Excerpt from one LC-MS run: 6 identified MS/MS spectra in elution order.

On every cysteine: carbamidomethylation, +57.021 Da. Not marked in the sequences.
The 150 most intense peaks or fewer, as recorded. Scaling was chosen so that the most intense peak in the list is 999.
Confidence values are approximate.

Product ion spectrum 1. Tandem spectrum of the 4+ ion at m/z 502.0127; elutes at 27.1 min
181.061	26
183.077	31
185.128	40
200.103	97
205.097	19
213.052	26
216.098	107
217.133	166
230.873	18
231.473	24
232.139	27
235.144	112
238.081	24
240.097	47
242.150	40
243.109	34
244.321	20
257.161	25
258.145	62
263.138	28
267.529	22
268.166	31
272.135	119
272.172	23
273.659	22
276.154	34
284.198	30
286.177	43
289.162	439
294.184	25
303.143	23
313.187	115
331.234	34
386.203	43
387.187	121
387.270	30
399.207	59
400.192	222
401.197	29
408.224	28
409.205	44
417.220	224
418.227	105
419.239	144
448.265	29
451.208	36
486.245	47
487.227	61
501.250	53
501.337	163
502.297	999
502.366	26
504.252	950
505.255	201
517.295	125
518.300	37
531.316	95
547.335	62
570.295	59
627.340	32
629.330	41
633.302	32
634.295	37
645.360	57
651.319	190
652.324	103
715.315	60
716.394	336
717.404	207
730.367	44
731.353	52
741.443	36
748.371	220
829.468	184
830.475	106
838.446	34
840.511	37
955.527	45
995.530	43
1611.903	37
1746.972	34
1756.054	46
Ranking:
#1 VYRKPPVDNSTPFSQGGR 0.99
Peak labels: 216.098 -> internal SQ; 232.139 -> y2; 235.144 -> a2; 243.109 -> internal QGG; 263.138 -> b2; 272.135 -> y3-NH3; 289.162 -> y3; 386.203 -> b10³⁺; 399.207 -> y4-H2O; 400.192 -> y4-NH3; 401.197 -> y4-NH3 iso1; 409.205 -> internal PPVD; 417.220 -> y4; 418.227 -> y4 iso1; 419.239 -> b3; 448.265 -> internal YRK; 486.245 -> y5-H2O; 487.227 -> y5-NH3; 504.252 -> y5; 505.255 -> y5 iso1; 547.335 -> b4; 570.295 -> b10-NH3²⁺; 629.330 -> b11²⁺; 633.302 -> y6-H2O; 634.295 -> y6-NH3; 651.319 -> y6; 652.324 -> y6 iso1; 730.367 -> y7-H2O; 731.353 -> y7-NH3; 741.443 -> b6; 748.371 -> y7; 840.511 -> b7; 955.527 -> b8

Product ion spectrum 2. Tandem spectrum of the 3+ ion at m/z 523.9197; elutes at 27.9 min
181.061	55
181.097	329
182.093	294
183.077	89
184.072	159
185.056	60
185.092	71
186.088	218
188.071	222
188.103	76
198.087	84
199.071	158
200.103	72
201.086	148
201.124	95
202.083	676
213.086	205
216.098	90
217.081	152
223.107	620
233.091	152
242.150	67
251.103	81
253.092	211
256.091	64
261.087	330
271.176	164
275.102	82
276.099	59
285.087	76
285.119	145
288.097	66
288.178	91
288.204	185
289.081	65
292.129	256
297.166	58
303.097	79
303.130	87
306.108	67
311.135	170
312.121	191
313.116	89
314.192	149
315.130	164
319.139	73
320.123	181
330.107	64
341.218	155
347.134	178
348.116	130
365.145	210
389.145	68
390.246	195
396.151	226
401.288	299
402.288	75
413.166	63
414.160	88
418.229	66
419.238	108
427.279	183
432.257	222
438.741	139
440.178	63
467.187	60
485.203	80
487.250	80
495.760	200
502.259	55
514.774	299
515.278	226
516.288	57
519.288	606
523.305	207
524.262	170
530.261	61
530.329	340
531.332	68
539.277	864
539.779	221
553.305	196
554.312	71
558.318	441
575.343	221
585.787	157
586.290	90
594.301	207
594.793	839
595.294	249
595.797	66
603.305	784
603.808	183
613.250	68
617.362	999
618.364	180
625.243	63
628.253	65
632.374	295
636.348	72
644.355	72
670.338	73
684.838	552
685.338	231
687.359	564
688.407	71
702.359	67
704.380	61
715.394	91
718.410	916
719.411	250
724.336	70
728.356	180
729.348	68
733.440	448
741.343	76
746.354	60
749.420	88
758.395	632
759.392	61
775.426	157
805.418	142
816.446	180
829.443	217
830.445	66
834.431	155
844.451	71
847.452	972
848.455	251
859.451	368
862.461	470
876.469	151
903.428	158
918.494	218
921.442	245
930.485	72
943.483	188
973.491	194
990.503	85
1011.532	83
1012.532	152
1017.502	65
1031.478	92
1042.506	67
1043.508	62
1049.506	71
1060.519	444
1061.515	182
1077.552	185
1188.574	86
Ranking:
#1 NSYQSNTAEMLRR 0.99
Peak labels: 184.072 -> b2-H2O; 185.056 -> b2-NH3; 202.083 -> b2; 285.119 -> internal SNT-H2O; 288.178 -> y4²⁺; 303.130 -> internal SNT; 314.192 -> y2-NH3; 347.134 -> b3-H2O; 348.116 -> b3-NH3; 365.145 -> b3; 427.279 -> y3-NH3; 438.741 -> y7²⁺; 487.250 -> y8-NH3²⁺; 495.760 -> y8²⁺; 539.277 -> y9²⁺; 539.779 -> y9²⁺ iso1; 558.318 -> y4-NH3; 575.343 -> y4; 594.301 -> y10-H2O²⁺; 594.793 -> y10-NH3²⁺; 595.294 -> y10-NH3²⁺ iso1; 595.797 -> y10-NH3²⁺ iso2; 603.305 -> y10²⁺; 603.808 -> y10²⁺ iso1; 684.838 -> y11²⁺; 685.338 -> y11²⁺ iso1; 687.359 -> y5-NH3; 704.380 -> y5; 728.356 -> y12²⁺; 758.395 -> y6-NH3; 759.392 -> y6-NH3 iso1; 775.426 -> y6; 859.451 -> y7-NH3; 876.469 -> y7; 973.491 -> y8-NH3; 990.503 -> y8; 1060.519 -> y9-NH3; 1061.515 -> y9-NH3 iso1; 1077.552 -> y9; 1188.574 -> y10-NH3

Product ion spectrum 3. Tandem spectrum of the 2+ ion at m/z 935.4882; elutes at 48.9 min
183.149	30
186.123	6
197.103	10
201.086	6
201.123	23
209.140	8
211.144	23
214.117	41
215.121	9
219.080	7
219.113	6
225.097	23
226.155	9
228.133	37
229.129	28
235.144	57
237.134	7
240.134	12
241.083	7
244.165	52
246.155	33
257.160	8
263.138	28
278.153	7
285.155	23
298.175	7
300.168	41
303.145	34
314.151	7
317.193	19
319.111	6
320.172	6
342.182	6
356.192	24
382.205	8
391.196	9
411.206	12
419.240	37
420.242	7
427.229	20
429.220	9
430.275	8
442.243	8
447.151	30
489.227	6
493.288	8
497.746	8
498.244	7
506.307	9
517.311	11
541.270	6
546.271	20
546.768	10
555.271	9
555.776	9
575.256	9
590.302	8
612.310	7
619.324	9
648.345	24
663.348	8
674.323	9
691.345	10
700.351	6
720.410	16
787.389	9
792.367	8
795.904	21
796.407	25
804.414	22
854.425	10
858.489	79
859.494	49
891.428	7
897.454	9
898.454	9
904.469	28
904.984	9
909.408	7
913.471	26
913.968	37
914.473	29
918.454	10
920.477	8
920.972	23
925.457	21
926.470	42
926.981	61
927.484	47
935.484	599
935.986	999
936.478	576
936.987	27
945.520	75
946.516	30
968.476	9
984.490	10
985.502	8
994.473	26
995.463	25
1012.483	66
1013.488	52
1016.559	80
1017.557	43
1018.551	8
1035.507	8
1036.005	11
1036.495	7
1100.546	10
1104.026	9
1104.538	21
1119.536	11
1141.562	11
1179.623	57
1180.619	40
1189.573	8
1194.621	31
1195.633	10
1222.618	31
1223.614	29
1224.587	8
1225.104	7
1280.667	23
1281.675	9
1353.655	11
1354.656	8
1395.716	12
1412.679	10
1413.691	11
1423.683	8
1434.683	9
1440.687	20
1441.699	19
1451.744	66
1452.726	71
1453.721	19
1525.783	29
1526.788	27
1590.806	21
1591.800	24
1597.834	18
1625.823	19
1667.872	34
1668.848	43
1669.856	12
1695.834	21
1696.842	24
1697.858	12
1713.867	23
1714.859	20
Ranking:
#1 VYRGNTYASPIMSIAAR 0.99
Peak labels: 183.149 -> internal PI-CO; 201.123 -> internal SI; 211.144 -> internal PI; 219.080 -> internal MS; 229.129 -> y2-NH3; 235.144 -> a2; 246.155 -> y2; 263.138 -> b2; 298.175 -> internal SPI; 300.168 -> y3-NH3; 317.193 -> y3; 320.172 -> internal YR; 342.182 -> internal PIM; 419.240 -> b3; 420.242 -> b3 iso1; 429.220 -> internal RGNT; 430.275 -> y4; 497.746 -> b9-H2O²⁺; 498.244 -> b9-H2O²⁺ iso1; 517.311 -> y5; 546.271 -> b10-H2O²⁺; 546.768 -> b10-H2O²⁺ iso1; 555.271 -> b10²⁺; 555.776 -> b10²⁺ iso1; 590.302 -> b5; 648.345 -> y6; 674.323 -> b6-NH3; 691.345 -> b6; 795.904 -> y15-NH3²⁺; 796.407 -> y15-NH3²⁺ iso1; 804.414 -> y15²⁺; 854.425 -> b7; 858.489 -> y8; 859.494 -> y8 iso1; 897.454 -> a8; 898.454 -> a8 iso1; 925.457 -> b8; 926.470 -> parent-H2O²⁺; 926.981 -> parent-NH3²⁺; 927.484 -> parent-NH3²⁺ iso1; 935.484 -> parent²⁺; 935.986 -> parent²⁺ iso1; 945.520 -> y9; 946.516 -> y9 iso1; 984.490 -> a9; 994.473 -> b9-H2O; 995.463 -> b9-NH3; 1012.483 -> b9; 1013.488 -> b9 iso1; 1016.559 -> y10; 1017.557 -> y10 iso1; 1018.551 -> y10 iso2; 1179.623 -> y11; 1180.619 -> y11 iso1; 1194.621 -> a11; 1195.633 -> a11 iso1; 1222.618 -> b11; 1223.614 -> b11 iso1; 1280.667 -> y12; 1281.675 -> y12 iso1; 1353.655 -> b12; 1354.656 -> b12 iso1; 1423.683 -> b13-NH3; 1434.683 -> y14-NH3; 1440.687 -> b13; 1441.699 -> b13 iso1; 1451.744 -> y14; 1590.806 -> y15-NH3; 1591.800 -> y15-NH3 iso1; 1695.834 -> b16; 1696.842 -> b16 iso1; 1697.858 -> b16 iso2

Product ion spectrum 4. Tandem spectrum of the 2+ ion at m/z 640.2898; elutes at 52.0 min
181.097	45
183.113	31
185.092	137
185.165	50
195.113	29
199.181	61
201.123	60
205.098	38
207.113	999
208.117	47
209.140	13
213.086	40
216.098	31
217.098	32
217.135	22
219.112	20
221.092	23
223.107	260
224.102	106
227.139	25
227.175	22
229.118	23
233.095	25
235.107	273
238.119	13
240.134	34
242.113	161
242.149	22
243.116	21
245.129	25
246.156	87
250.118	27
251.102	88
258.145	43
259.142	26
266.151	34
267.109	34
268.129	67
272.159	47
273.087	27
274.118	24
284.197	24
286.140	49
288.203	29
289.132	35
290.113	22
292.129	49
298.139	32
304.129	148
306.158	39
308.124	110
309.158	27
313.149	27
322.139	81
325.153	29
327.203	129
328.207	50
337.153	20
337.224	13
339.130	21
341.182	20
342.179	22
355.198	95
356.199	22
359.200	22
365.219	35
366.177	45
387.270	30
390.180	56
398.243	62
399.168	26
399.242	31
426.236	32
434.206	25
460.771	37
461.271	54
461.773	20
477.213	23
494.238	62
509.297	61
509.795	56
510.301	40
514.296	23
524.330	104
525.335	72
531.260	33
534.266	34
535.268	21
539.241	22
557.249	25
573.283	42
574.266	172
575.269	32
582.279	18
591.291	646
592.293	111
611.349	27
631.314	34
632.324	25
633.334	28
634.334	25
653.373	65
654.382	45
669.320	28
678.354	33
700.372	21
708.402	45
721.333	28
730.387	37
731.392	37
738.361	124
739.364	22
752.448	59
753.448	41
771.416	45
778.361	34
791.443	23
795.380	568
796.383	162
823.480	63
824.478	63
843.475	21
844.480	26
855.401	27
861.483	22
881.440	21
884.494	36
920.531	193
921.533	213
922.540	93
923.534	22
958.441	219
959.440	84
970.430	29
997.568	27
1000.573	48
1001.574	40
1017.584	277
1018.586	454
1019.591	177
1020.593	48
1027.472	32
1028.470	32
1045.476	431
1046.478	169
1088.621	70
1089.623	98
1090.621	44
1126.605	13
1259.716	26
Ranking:
#1 SFSYGFPSTMR 0.90
Peak labels: 185.092 -> internal PS; 205.098 -> internal GF; 207.113 -> a2; 208.117 -> a2 iso1; 217.098 -> b2-H2O; 217.135 -> internal FP-CO; 221.092 -> internal YG; 223.107 -> internal SY-CO; 233.095 -> internal TM; 235.107 -> b2; 245.129 -> internal FP; 251.102 -> internal SY; 268.129 -> internal PST-H2O; 286.140 -> internal PST; 289.132 -> y2-NH3; 290.113 -> internal SYG-H2O; 304.129 -> b3-H2O; 306.158 -> y2; 308.124 -> internal SYG; 322.139 -> b3; 390.180 -> y3-NH3; 477.213 -> y4-NH3; 494.238 -> y4; 573.283 -> y5-H2O; 574.266 -> y5-NH3; 575.269 -> y5-NH3 iso1; 591.291 -> y5; 592.293 -> y5 iso1; 721.333 -> y6-NH3; 738.361 -> y6; 739.364 -> y6 iso1; 778.361 -> y7-NH3; 795.380 -> y7; 796.383 -> y7 iso1; 958.441 -> y8; 959.440 -> y8 iso1; 1027.472 -> y9-H2O; 1028.470 -> y9-H2O iso1; 1045.476 -> y9; 1046.478 -> y9 iso1
Likely interfering peptide: SAISDPSGLAPPAVEHVIR, charge 3, m/z 639.35; its peaks: 272.159 -> b3; 288.203 -> y2; 387.270 -> y3; 524.330 -> y4; 653.373 -> y5; 823.480 -> y7; 920.531 -> y8; 1017.584 -> y9; 1088.621 -> y10

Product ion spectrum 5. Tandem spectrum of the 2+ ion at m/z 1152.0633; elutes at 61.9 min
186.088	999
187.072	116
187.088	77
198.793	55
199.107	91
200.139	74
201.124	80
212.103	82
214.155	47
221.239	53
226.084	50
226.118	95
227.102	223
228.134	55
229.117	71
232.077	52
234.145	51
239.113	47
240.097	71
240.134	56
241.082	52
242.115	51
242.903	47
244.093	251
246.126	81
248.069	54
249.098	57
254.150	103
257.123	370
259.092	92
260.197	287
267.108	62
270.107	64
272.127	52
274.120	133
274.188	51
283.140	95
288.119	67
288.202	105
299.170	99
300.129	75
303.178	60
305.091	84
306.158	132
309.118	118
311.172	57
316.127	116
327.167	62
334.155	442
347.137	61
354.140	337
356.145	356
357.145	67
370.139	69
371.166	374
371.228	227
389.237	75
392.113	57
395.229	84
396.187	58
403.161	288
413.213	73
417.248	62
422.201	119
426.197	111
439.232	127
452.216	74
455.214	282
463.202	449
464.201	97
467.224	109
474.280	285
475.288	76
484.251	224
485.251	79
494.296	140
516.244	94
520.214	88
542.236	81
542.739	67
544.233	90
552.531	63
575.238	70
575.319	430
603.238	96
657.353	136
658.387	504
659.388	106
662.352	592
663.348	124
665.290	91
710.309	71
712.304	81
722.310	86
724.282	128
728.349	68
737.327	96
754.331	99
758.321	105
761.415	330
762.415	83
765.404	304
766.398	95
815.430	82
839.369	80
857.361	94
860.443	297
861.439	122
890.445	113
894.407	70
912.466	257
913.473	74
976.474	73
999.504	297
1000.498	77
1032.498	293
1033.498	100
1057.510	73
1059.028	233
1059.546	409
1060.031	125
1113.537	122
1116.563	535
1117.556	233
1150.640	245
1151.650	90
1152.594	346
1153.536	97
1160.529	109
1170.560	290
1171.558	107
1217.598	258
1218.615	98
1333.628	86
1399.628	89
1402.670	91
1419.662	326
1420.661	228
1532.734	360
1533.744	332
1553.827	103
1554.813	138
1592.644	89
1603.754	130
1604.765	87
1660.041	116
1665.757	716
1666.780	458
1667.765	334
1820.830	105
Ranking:
#1 ANANIDTALSDTPEEVSWEIK 0.90
Peak labels: 186.088 -> b2; 239.113 -> b3-H2O; 240.097 -> b3-NH3; 257.123 -> b3; 260.197 -> y2; 270.107 -> internal DTA-H2O; 288.119 -> internal DTA; 299.170 -> internal ANI; 300.129 -> internal NAN; 354.140 -> b4-NH3; 356.145 -> internal PEE; 357.145 -> internal PEE iso1; 371.166 -> b4; 371.228 -> y3-H2O; 389.237 -> y3; 403.161 -> internal SWE; 413.213 -> internal NANI; 455.214 -> internal PEEV; 467.224 -> b5-NH3; 484.251 -> b5; 485.251 -> b5 iso1; 516.244 -> internal SWEI; 575.319 -> y4; 662.352 -> y5; 754.331 -> b8-NH3; 761.415 -> y6; 762.415 -> y6 iso1; 890.445 -> y7; 1116.563 -> y9; 1117.556 -> y9 iso1; 1217.598 -> y10; 1419.662 -> y12; 1420.661 -> y12 iso1; 1532.734 -> y13; 1533.744 -> y13 iso1; 1603.754 -> y14; 1604.765 -> y14 iso1

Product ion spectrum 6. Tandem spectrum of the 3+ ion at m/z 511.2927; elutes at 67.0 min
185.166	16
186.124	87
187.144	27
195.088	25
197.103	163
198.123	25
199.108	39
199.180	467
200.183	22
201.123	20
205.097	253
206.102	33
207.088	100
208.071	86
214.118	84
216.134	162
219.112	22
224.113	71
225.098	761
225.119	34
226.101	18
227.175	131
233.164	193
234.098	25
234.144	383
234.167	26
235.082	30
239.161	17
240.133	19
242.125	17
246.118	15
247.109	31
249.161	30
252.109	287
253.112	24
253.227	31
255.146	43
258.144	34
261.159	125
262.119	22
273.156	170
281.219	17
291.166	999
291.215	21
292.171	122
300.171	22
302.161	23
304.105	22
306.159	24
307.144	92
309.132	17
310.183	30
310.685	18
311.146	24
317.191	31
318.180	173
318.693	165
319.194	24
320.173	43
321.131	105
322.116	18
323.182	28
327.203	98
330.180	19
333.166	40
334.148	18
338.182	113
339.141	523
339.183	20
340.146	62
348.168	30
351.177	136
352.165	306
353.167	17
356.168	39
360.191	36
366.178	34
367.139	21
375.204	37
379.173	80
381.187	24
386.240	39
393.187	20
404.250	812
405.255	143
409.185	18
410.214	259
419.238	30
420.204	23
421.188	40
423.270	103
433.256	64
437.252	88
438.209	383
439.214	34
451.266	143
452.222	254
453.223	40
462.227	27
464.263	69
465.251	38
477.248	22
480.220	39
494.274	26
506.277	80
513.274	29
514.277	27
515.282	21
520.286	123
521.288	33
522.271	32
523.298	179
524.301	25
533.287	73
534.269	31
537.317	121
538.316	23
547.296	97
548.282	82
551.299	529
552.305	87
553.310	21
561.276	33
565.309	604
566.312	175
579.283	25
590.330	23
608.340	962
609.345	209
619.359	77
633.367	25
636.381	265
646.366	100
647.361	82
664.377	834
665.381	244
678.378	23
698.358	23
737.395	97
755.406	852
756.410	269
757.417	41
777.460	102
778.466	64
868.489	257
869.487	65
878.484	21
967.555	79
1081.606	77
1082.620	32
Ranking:
#1 LLSHNVLFGFLGSK 0.99
Peak labels: 186.124 -> internal NV-CO; 197.103 -> internal SH-CO; 199.180 -> a2; 200.183 -> a2 iso1; 201.123 -> internal LS; 205.097 -> internal FG; 206.102 -> internal FG iso1; 207.088 -> internal SH-H2O; 214.118 -> internal NV; 216.134 -> y2-H2O; 224.113 -> internal HN-CO; 225.098 -> internal SH; 226.101 -> internal SH iso1; 227.175 -> b2; 233.164 -> internal LF-CO; 234.144 -> y2; 234.167 -> internal LF-CO iso1; 240.133 -> internal LGS-H2O; 252.109 -> internal HN; 253.112 -> internal HN iso1; 258.144 -> internal LGS; 261.159 -> internal LF; 273.156 -> y3-H2O; 291.166 -> y3; 292.171 -> y3 iso1; 318.180 -> internal LFG; 320.173 -> internal LSH-H2O; 321.131 -> internal SHN-H2O; 327.203 -> internal NVL; 338.182 -> internal LSH; 339.141 -> internal SHN; 339.183 -> internal LSH iso1; 340.146 -> internal SHN iso1; 351.177 -> internal HNV; 352.165 -> internal FGF; 353.167 -> internal FGF iso1; 375.204 -> internal GFLG; 386.240 -> y4-H2O; 404.250 -> y4; 405.255 -> y4 iso1; 423.270 -> a4; 433.256 -> b4-H2O; 438.209 -> internal SHNV; 439.214 -> internal SHNV iso1; 451.266 -> b4; 452.222 -> internal LSHN; 453.223 -> internal LSHN iso1; 464.263 -> internal HNVL; 465.251 -> internal LFGF; 537.317 -> a5; 538.316 -> a5 iso1; 547.296 -> b5-H2O; 548.282 -> b5-NH3; 565.309 -> b5; 566.312 -> b5 iso1; 590.330 -> y6-H2O; 608.340 -> y6; 609.345 -> y6 iso1; 636.381 -> a6; 646.366 -> b6-H2O; 664.377 -> b6; 665.381 -> b6 iso1; 737.395 -> y7-H2O; 755.406 -> y7; 756.410 -> y7 iso1; 757.417 -> y7 iso2; 777.460 -> b7; 778.466 -> b7 iso1; 868.489 -> y8; 869.487 -> y8 iso1; 967.555 -> y9; 1081.606 -> y10

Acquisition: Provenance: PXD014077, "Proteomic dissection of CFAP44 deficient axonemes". The sample is from Leishmania mexicana MHOM/GT/2001/U1103. Recorded for this sample: strain: MHOM/GT/2001/U1103 Cas9 T7; material: flagellar skeletons (axonemes) of promastigotes; genotype: parental (Cas9 T7); extract: detergent- and salt-insoluble flagellar skeleton fraction. Peptides were generated by digestion with trypsin. Fragmentation was carried out by HCD, with Q Exactive as the instrument.